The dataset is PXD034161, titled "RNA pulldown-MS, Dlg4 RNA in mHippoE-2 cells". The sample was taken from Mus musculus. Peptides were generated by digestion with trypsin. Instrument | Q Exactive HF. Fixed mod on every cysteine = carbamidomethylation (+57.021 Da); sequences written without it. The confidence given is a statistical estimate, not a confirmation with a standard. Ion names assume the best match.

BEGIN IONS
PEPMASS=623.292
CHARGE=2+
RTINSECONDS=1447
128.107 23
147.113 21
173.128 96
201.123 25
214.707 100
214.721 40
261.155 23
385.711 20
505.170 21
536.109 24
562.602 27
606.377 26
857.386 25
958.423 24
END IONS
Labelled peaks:
- a2, 173.128
- y7, 857.386
- b2, 201.123
- y8, 958.423
- y2, 261.155
- y1, 147.113
Leading candidate: VTSTTNM[Oxidation]AYNK (confidence 0.99)
Modifications: oxidation on M7
Formula: C51H84N14O20S
Matched intensity: 43%
Bonds covered: 5 of 10
Organism: Mus musculus
Neutral mass: 1244.569 Da